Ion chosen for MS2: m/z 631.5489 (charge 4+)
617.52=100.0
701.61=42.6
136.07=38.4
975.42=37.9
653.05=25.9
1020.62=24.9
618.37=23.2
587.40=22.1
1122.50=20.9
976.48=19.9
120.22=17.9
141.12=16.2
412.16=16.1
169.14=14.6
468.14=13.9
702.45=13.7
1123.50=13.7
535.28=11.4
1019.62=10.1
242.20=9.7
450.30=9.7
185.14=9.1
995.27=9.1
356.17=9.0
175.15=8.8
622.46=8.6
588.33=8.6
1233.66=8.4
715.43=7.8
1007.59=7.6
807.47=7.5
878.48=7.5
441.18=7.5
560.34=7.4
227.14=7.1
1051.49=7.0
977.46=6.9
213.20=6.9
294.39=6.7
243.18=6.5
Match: YSFHPVEDFPAPEEYKHFQR
Assignment confidence: 0.99
Calculated mass: 2522.1655 Da; Mass error: +0.4 ppm; Intensity explained: 67%; Cleavages seen: 11 of 19; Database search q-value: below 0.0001; Organism: Homo sapiens
Fragment ions:
ion	m/z
Imm-F	120.22
Imm-Y	136.07
y1	175.15
y4²⁺	294.39
y3	450.30
y11³⁺	468.14
b4	535.28
y4	587.40
y4 13C	588.33
y9²⁺	617.52
y10²⁺	653.05
y11²⁺	701.61
y5	715.43
y6	878.48
b8	975.42
b8 13C	976.48
y16²⁺	995.27
y7	1007.59
b9	1122.50
b9 13C	1123.50
y9	1233.66

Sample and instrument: The material is from Homo sapiens. Recorded for this sample: strain: HEK; material: cell lysate; extract: GFP-Trap immunoprecipitation, on-bead trypsin/LysC digest; time: 2 days after transfection. The proteins had been digested by trypsin. Fragmentation: HCD; instrument: Orbitrap Fusion. Expect fragment mass errors of up to 0.5 m/z.